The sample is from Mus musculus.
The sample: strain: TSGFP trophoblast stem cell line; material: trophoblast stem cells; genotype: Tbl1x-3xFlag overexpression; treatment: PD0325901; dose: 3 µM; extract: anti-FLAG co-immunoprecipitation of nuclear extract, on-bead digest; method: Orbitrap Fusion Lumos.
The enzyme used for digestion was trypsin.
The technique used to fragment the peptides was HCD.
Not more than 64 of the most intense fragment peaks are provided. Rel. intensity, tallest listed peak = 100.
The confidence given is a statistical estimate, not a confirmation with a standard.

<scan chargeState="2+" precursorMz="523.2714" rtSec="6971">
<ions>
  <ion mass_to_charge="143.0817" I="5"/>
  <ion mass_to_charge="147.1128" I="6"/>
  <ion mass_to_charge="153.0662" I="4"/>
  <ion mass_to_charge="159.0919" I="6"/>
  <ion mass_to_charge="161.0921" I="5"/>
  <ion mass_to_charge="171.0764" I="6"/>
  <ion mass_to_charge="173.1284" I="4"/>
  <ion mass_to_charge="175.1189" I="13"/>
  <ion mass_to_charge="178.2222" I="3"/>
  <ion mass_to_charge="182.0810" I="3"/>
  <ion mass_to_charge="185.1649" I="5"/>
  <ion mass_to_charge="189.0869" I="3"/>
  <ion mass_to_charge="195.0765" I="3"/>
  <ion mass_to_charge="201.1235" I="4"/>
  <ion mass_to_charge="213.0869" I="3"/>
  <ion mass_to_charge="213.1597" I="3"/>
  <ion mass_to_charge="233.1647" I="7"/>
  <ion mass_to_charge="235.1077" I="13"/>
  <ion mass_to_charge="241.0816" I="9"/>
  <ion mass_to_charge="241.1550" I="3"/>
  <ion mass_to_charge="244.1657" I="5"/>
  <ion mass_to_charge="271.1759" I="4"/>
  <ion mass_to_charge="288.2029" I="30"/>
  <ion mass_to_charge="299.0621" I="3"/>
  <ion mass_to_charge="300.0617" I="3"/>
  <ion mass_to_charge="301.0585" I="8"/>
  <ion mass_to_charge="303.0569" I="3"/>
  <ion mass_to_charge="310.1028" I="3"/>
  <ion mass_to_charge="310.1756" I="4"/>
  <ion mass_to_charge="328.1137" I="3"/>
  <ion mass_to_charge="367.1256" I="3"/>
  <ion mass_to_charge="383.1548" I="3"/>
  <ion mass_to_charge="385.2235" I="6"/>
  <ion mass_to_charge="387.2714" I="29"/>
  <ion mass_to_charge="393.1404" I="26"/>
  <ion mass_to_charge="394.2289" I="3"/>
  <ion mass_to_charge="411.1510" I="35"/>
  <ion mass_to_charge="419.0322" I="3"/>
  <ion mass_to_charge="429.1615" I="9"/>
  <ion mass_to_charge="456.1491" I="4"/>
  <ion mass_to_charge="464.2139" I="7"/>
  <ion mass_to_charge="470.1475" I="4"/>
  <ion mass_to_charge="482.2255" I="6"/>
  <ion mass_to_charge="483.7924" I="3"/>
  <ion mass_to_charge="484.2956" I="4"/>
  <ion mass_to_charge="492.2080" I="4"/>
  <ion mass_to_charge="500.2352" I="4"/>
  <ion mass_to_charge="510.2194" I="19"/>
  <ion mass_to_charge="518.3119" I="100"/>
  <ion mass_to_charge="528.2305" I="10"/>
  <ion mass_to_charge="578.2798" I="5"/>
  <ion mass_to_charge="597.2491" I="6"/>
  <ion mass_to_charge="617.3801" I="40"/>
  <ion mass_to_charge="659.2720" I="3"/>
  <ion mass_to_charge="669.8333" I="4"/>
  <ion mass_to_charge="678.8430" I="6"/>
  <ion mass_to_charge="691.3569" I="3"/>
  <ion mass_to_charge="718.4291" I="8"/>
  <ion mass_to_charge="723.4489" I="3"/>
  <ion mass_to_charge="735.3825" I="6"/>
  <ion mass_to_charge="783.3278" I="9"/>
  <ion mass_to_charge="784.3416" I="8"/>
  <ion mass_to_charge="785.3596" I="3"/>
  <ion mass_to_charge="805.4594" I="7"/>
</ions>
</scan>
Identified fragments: 161.0921 [int ST-CO] | 171.0764 [int ST-H2O] | 173.1284 [int TV-CO] | 175.1189 [y1] | 185.1649 [int VL-CO] | 189.0869 [int ST] | 201.1235 [int TV] | 213.0869 [a2] | 213.1597 [int VL] | 241.0816 [b2] | 271.1759 [y2-NH3] | 288.2029 [y2] | 310.1028 [b3-H2O] | 328.1137 [b3] | 387.2714 [y3] | 394.2289 [y7-H2O(2+)] | 411.1510 [b4-H2O] | 429.1615 [b4] | 500.2352 [a5] | 510.2194 [b5-H2O] | 518.3119 [y4] | 528.2305 [b5] | 617.3801 [y5] | 659.2720 [b6] | 718.4291 [y6] | 805.4594 [y7]
Ranking:
1. [Gln->pyro-Glu]-QESTVMVLR (0.99)
PTMs: cyclisation to pyroglutamate on the N-terminus
Precursor error: +0.8 ppm
Explained intensity: 64%
Source protein: Poly(U)-binding-splicing factor PUF60 (Puf60, Q3UEB3)
Protein positions: 464-472
Species: Mus musculus
Order not shown by the fragments: Q1-E2